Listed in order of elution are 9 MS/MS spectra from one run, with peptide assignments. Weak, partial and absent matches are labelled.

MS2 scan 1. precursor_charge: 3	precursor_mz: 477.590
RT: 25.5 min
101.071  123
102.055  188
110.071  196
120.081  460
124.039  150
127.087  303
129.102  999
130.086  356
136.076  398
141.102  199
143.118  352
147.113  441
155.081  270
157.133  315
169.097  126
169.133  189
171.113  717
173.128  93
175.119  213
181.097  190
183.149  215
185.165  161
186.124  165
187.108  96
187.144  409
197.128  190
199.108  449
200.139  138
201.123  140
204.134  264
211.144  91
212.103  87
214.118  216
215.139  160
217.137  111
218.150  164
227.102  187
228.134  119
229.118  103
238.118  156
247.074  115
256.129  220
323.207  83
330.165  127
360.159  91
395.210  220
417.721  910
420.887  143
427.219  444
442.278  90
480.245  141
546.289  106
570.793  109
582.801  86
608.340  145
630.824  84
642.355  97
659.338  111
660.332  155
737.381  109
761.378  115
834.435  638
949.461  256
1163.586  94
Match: LGPTLDPEKFE(+57.02)K
Est. probability: 0.50
Alternative assignments: LGPTLDPEKFEK(+57.02) (0.10); LGPTLDPEK(+57.02)FEK (0.10)
What each peak is (first sequence): 147.113 (y1+) | 480.245 (y3+) | 608.340 (y4+) | 737.381 (y5+) | 834.435 (y6+) | 417.721 (y6++) | 949.461 (y7+) | 1163.586 (y9+) | 630.824 (y10++) | 420.887 (y10+++) | 659.338 (y11++) | 171.113 (b2+) | 129.102 (y1-H2O+) | 130.086 (y1-NH3+) | 143.118 (a2+) | 238.118 (int GPT-H2O) | 256.129 (int GPT) | 330.165 (int TLD) | 427.219 (int PTLD) | 102.055 (immonium E) | 120.081 (immonium F)

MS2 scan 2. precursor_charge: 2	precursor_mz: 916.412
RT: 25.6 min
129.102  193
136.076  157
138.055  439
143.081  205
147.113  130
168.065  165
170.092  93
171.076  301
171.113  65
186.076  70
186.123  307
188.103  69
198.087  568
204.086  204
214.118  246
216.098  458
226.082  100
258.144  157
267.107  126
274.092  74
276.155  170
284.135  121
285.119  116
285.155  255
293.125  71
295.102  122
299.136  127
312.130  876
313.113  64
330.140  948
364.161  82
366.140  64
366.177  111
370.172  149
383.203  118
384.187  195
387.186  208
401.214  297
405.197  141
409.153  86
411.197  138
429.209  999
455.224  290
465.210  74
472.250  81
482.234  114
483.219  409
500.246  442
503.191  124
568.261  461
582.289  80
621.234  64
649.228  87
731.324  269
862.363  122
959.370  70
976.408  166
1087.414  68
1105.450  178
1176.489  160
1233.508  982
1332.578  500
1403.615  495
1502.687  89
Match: (+57.02)-GTNVAVGAENMYYEEK
Est. probability: 0.55
What each peak is: 147.113 (y1+) | 276.155 (y2+) | 405.197 (y3+) | 568.261 (y4+) | 731.324 (y5+) | 862.363 (y6+) | 976.408 (y7+) | 1105.450 (y8+) | 1176.489 (y9+) | 1233.508 (y10+) | 1332.578 (y11+) | 1403.615 (y12+) | 1502.687 (y13+) | 216.098 (b2+) | 330.140 (b3+) | 429.209 (b4+) | 500.246 (b5+) | 129.102 (y1-H2O+) | 258.144 (y2-H2O+) | 387.186 (y3-H2O+) | 198.087 (b2-H2O+) | 312.130 (b3-H2O+) | 313.113 (b3-NH3+) | 411.197 (b4-H2O+) | 482.234 (b5-H2O+) | 483.219 (b5-NH3+) | 582.289 (b6-NH3+) | 188.103 (a2+) | 401.214 (a4+) | 472.250 (a5+) | 171.113 (int VA) | 186.123 (int NV-CO) | 214.118 (int NV) | 285.155 (int NVA) | 409.153 (int NMY) | 136.076 (immonium Y)

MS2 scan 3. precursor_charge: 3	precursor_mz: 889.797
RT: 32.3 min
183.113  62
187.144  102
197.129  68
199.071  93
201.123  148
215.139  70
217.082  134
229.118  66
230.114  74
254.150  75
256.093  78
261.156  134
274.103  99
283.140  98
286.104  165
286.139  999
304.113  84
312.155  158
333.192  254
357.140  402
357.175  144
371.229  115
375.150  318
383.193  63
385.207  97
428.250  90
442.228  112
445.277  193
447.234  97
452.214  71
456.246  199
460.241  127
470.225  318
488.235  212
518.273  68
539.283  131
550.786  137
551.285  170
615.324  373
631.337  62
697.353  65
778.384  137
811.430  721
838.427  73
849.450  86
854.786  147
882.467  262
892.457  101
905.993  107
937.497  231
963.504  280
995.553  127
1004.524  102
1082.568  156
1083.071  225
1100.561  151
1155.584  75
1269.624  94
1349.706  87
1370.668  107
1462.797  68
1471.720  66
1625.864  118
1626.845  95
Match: unassigned

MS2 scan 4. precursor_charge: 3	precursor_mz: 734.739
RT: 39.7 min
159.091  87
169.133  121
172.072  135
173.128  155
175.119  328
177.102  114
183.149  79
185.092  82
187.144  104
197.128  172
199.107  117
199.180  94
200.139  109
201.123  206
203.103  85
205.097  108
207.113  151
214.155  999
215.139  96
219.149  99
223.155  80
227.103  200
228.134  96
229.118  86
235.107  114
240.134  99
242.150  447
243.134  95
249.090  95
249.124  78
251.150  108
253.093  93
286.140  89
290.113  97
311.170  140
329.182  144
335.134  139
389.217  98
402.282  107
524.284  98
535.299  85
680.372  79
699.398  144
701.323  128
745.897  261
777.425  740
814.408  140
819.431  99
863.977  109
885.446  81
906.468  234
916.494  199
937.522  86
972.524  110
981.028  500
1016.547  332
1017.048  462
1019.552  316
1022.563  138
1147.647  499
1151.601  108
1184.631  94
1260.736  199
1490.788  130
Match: (+57.02)-IASFTIDHIKLEPGVYVSR
Est. probability: 0.85
Modified residues: carbamidomethylation on the N-terminus | Chemical formula: C101H160N26O29 | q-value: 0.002
What each peak is: 175.119 (y1+) | 524.284 (y4+) | 680.372 (y6+) | 777.425 (y7+) | 389.217 (y7++) | 906.468 (y8+) | 1019.552 (y9+) | 1147.647 (y10+) | 1260.736 (y11+) | 699.398 (y12++) | 863.977 (y15++) | 981.028 (y17++) | 1016.547 (y18++) | 242.150 (b2+) | 329.182 (b3+) | 972.524 (y17-NH3++) | 311.170 (b3-H2O+) | 214.155 (a2+) | 187.144 (int TI-CO) | 197.128 (int TI-H2O) | 199.107 (int EP-CO) | 201.123 (int ID-CO) | 207.113 (int SF-CO) | 215.139 (int TI) | 223.155 (int HI-CO) | 227.103 (int EP) | 229.118 (int ID) | 235.107 (int SF) | 243.134 (int LE) | 249.124 (int FT) | 251.150 (int HI) | 253.093 (int DH) | 1017.048 (y18++ M+1)

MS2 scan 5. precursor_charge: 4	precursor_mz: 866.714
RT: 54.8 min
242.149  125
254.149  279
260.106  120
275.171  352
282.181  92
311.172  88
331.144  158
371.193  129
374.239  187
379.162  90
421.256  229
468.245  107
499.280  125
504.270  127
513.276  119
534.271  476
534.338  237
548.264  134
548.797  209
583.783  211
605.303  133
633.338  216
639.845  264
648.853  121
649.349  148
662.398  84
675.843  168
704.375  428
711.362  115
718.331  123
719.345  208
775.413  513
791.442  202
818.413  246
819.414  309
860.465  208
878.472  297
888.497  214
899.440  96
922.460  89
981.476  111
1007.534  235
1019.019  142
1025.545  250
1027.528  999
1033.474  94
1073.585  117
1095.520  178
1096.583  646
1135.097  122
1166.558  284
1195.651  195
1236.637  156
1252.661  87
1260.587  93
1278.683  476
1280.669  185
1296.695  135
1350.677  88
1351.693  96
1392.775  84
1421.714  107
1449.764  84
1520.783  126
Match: AVIHIGAESFAVTIPIAGEHNVYNALAAVC(+57.02)VAGK at M+1
Est. probability: 0.99
Modified residues: carbamidomethylation on C30 | Chemical formula: C156H248N42O45S | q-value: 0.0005
What each peak is: 275.171 (y3+) | 374.239 (y4+) | 534.271 (y5+) | 633.338 (y6+) | 704.375 (y7+) | 775.413 (y8+) | 888.497 (y9+) | 1073.585 (y11+) | 1236.637 (y12+) | 1449.764 (y14+) | 922.460 (y18++) | 1027.528 (y20++) | 421.256 (b4+) | 534.338 (b5+) | 662.398 (b7+) | 791.442 (b8+) | 878.472 (b9+) | 1025.545 (b10+) | 513.276 (b10++) | 1096.583 (b11+) | 548.797 (b11++) | 1195.651 (b12+) | 1296.695 (b13+) | 648.853 (b13++) | 1007.534 (b20++) | 1252.661 (b24++) | 1019.019 (y20-NH3++) | 860.465 (b9-H2O+) | 504.270 (b10-H2O++) | 1278.683 (b13-H2O+) | 639.845 (b13-H2O++) | 242.149 (int IGA) | 260.106 (int VC(+57.02)) | 282.181 (int PIA) | 331.144 (int AVC(+57.02)) | 371.193 (int IGAE) | 468.245 (int PIAGE) | 605.303 (int PIAGEH) | 649.349 (b13++ M+1)

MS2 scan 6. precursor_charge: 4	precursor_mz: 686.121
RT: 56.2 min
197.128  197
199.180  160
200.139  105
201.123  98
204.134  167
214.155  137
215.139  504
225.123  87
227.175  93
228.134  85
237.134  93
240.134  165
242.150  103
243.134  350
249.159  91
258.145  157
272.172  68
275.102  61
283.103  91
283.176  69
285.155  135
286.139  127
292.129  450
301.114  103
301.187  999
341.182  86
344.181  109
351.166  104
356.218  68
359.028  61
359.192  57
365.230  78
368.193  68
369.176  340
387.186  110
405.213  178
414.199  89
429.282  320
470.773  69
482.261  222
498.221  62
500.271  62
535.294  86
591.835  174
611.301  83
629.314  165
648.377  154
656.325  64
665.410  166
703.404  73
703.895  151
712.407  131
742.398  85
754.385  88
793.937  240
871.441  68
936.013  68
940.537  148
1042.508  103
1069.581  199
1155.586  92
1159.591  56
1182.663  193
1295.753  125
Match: N(+0.98)GITIELEGNIYQIIEFQHVKPGK
Est. probability: 0.98
Modified residues: deamidation on N1 | Chemical formula: C125H197N31O38 | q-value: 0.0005
What each peak is: 204.134 (y2+) | 301.187 (y3+) | 429.282 (y4+) | 665.410 (y6+) | 940.537 (y8+) | 470.773 (y8++) | 1069.581 (y9+) | 535.294 (y9++) | 1182.663 (y10+) | 591.835 (y10++) | 1295.753 (y11+) | 648.377 (y11++) | 712.407 (y12++) | 793.937 (y13++) | 936.013 (y16++) | 286.139 (b3+) | 387.186 (b4+) | 500.271 (b5+) | 629.314 (b6+) | 742.398 (b7+) | 871.441 (b8+) | 1042.508 (b10+) | 1155.586 (b11+) | 283.176 (y3-H2O+) | 703.404 (y12-H2O++) | 703.895 (y12-NH3++) | 369.176 (b4-H2O+) | 482.261 (b5-H2O+) | 611.301 (b6-H2O+) | 258.145 (a3+) | 359.192 (a4+) | 197.128 (int IT-H2O) | 199.180 (int II-CO) | 200.139 (int NI-CO) | 214.155 (int QI-CO) | 215.139 (int IT) | 225.123 (int IE-H2O) | 227.175 (int II) | 228.134 (int NI) | 237.134 (int HV) | 242.150 (int QI) | 243.134 (int IE) | 283.103 (int EGN-H2O) | 285.155 (int GNI) | 292.129 (int YQ) | 301.114 (int EGN) | 344.181 (int TIE) | 356.218 (int IEL) | 365.230 (int HVK) | 405.213 (int IYQ) | 414.199 (int LEGN)

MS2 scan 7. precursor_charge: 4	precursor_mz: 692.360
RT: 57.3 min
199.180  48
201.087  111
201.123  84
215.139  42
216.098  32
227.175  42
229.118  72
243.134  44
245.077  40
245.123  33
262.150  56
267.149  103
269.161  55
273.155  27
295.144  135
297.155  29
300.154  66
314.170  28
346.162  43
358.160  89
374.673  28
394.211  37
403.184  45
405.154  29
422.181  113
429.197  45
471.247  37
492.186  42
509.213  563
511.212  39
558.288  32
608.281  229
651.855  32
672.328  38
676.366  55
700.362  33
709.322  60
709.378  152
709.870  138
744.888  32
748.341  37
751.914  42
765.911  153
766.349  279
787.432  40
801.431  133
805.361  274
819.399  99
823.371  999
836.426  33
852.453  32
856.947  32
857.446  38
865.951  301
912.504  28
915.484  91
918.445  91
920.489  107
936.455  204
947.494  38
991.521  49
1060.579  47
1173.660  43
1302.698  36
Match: GVGSKENFKLLEDLAEVLGGTVSC(+57.02)SR at M+1
Est. probability: 0.99
Modified residues: carbamidomethylation on C24 | Chemical formula: C118H197N33O41S | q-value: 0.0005
What each peak is: 262.150 (y2+) | 422.181 (y3+) | 509.213 (y4+) | 608.281 (y5+) | 709.322 (y6+) | 766.349 (y7+) | 823.371 (y8+) | 936.455 (y9+) | 558.288 (b6+) | 672.328 (b7+) | 819.399 (b8+) | 947.494 (b9+) | 1060.579 (b10+) | 1173.660 (b11+) | 1302.698 (b12+) | 651.855 (b12++) | 765.911 (b14++) | 801.431 (b15++) | 865.951 (b16++) | 915.484 (b17++) | 245.123 (y2-NH3+) | 405.154 (y3-NH3+) | 492.186 (y4-NH3+) | 346.162 (y6-H2O++) | 748.341 (y7-H2O+) | 374.673 (y7-H2O++) | 805.361 (y8-H2O+) | 403.184 (y8-H2O++) | 918.445 (y9-H2O+) | 700.362 (b13-H2O++) | 856.947 (b16-H2O++) | 199.180 (int LL-CO) | 201.087 (int AE) | 201.123 (int TV) | 215.139 (int LE-CO) | 216.098 (int GGT) | 227.175 (int LL) | 229.118 (int DL) | 243.134 (int LE) | 245.077 (int ED) | 273.155 (int GSK) | 300.154 (int DLA) | 314.170 (int LAE) | 358.160 (int LED) | 429.197 (int EDLA) | 471.247 (int LLED) | 857.446 (b16-H2O++ M+1)

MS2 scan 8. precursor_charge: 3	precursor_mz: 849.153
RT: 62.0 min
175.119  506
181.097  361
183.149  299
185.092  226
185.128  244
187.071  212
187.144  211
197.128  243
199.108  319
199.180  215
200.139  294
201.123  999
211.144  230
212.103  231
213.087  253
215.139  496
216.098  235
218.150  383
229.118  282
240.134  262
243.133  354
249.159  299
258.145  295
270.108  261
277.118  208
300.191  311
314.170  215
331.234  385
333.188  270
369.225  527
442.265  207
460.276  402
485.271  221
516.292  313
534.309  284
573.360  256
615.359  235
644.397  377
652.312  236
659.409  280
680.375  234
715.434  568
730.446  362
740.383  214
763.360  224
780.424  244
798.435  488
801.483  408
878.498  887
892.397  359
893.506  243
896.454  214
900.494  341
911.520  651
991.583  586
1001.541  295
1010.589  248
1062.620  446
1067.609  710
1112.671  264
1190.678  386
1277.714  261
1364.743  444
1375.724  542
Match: ELAKAEGVLVGISSGAALYAAIELAK at M+1
Est. probability: 0.99
Modified residues: none | Chemical formula: C115H194N28O36 | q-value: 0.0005
What each peak is: 218.150 (y2+) | 331.234 (y3+) | 460.276 (y4+) | 573.360 (y5+) | 644.397 (y6+) | 715.434 (y7+) | 878.498 (y8+) | 991.583 (y9+) | 1062.620 (y10+) | 1190.678 (y12+) | 1277.714 (y13+) | 1364.743 (y14+) | 243.133 (b2+) | 314.170 (b3+) | 442.265 (b4+) | 798.435 (b8+) | 911.520 (b9+) | 1010.589 (b10+) | 1067.609 (b11+) | 534.309 (b11++) | 200.139 (y2-H2O+) | 201.123 (y2-NH3+) | 780.424 (b8-H2O+) | 893.506 (b9-H2O+) | 215.139 (a2+) | 185.128 (int LA) | 187.071 (int EG) | 216.098 (int SGA) | 240.134 (int GIS-H2O) | 258.145 (int GIS)

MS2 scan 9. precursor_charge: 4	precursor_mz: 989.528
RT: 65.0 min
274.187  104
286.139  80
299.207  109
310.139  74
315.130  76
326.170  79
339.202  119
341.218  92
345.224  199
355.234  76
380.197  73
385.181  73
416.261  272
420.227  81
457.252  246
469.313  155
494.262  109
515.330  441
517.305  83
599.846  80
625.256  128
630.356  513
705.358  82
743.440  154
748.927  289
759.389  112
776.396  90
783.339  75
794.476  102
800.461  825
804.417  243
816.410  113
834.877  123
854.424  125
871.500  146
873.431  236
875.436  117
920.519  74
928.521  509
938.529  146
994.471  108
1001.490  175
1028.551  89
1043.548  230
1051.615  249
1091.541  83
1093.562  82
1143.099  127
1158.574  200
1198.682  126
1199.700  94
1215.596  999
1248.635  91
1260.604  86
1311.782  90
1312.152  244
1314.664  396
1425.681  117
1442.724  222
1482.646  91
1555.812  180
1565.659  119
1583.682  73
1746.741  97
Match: VALGKPEVGSIFLNAFQEGNNVIIQVGDDGAGIDVAAVR at M+2
Est. probability: 0.98
Modified residues: none | Chemical formula: C175H282N48O56 | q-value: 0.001
What each peak is: 274.187 (y2+) | 345.224 (y3+) | 416.261 (y4+) | 515.330 (y5+) | 630.356 (y6+) | 743.440 (y7+) | 800.461 (y8+) | 871.500 (y9+) | 928.521 (y10+) | 1043.548 (y11+) | 1158.574 (y12+) | 1215.596 (y13+) | 1314.664 (y14+) | 1442.724 (y15+) | 1555.812 (y16+) | 341.218 (b4+) | 469.313 (b5+) | 794.476 (b8+) | 938.529 (b10+) | 1051.615 (b11+) | 1198.682 (b12+) | 599.846 (b12++) | 748.927 (b15++) | 1093.562 (b21++) | 1143.099 (b22++) | 339.202 (b7-H2O++) | 920.519 (b10-H2O+) | 517.305 (b11-H2O++) | 286.139 (int EVG) | 299.207 (int LGK) | 315.130 (int QEG) | 326.170 (int PEV) | 355.234 (int IIQ) | 385.181 (int GNNV)

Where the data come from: The sample was taken from Roseburia intestinalis L1-82. Recorded for this sample: strain: L1-82; genome: PRJNA30005; medium: YCFA with 0.5% glucose; time: mid-exponential phase. The enzyme used for digestion was trypsin. Note that the data were acquired on Q Exactive with HCD fragmentation.